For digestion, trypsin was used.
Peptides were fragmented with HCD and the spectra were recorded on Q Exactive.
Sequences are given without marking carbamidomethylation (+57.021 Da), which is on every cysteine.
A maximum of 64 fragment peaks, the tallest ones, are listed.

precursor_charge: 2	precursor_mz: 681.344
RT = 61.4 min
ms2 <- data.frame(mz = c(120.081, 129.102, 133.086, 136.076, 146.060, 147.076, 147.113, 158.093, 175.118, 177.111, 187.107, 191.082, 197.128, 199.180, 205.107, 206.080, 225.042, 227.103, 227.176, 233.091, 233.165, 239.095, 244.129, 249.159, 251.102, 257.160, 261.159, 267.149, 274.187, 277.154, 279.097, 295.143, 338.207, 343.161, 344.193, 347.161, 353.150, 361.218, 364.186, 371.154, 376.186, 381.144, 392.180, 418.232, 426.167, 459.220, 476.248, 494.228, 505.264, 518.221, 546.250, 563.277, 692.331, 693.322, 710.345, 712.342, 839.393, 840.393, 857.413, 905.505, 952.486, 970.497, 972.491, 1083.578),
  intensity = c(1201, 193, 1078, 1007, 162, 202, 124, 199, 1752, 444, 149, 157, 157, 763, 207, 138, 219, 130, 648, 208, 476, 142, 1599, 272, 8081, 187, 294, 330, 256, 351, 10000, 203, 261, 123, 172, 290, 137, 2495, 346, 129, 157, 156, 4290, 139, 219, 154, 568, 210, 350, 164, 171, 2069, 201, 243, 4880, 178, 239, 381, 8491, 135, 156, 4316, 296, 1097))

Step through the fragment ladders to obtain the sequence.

The precursor at m/z 681.344 with charge 2+ has a neutral mass of 1360.673 Da.

From the C-terminus, the y series, with water plus one proton (19.018) as its origin:
y1 175.118: +156.100 = R
y2 274.187: +99.069 = V
y3 361.218: +87.031 = S
y4 476.248: +115.030 = D
y5 563.277: +87.029 = S
y6 710.345: +147.068 = F
y7 857.413: +147.068 = F
y8 970.497: +113.084 = L/I
y9 1083.578: +113.081 = L/I
From: last y ion; to: whole peptide (MH+); difference: 278.10 = a gap that may be D + Y, or F + M (this step gives no order)

Here is the b series, read from the N-terminus and starting from a proton (1.007):
b2 279.097: +278.090 = a gap that may be D + Y, or F + M, or M + M(+15.99) (this step gives no order)
b3 392.180: +113.083 = L/I
b4 505.264: +113.084 = L/I

Partial sequence: [gap 278.090]LLFFSDSVR. Any L could be I.

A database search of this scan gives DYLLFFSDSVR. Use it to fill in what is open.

DY weighs 278.090, for the gap of 278.090.
The whole peptide comes to 1360.666 Da, against 1360.673 measured.

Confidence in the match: 0.99
Marked peaks:
y1 175.118
y2 274.187
y3 361.218
y4 476.248
y5 563.277
y6 710.345
y7 857.413
y8 970.497
y9 1083.578
b2 279.097
b3 392.180
b4 505.264
y1-NH3 158.093
y2-NH3 257.160
y3-NH3 344.193
y4-NH3 459.220
y5-NH3 546.250
y6-H2O 692.331
y6-NH3 693.322
y6-NH3²⁺ 347.161
y7-NH3 840.393
y8-H2O 952.486
a2 251.102
a3 364.186
SV internal 187.107
LL-CO internal 199.180
LL internal 227.176
LF-CO internal 233.165
YL-CO internal 249.159
LF internal 261.159
FF-CO internal 267.149
YL internal 277.154
FF internal 295.143
Imm-F 120.081
Imm-Y 136.076